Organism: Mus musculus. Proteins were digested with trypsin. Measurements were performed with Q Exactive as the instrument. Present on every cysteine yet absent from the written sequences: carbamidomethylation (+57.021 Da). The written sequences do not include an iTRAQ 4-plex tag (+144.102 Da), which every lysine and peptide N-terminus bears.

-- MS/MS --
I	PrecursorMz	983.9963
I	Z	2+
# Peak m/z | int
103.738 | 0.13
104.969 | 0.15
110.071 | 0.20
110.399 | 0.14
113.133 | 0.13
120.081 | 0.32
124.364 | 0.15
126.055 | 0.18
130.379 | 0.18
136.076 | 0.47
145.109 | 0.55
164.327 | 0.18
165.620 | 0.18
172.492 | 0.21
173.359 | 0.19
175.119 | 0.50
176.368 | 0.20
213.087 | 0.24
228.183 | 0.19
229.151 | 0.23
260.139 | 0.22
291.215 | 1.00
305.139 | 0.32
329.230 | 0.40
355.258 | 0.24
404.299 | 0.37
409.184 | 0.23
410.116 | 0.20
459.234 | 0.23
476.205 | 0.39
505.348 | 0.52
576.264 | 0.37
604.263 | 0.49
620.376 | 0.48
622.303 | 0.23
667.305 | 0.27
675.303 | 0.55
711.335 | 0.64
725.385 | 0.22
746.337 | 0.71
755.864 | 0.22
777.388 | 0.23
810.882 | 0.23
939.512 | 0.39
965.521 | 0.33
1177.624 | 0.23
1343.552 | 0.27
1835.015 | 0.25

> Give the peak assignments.
291.215 → y1
746.337 → b6
675.303 → b5
145.109 → intact tag
505.348 → y3
604.263 → b4
620.376 → y4
476.205 → b3
404.299 → y2
576.264 → a4
305.139 → b1

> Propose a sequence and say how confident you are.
{"CGNQAAIMELDDTLK": "near certain"}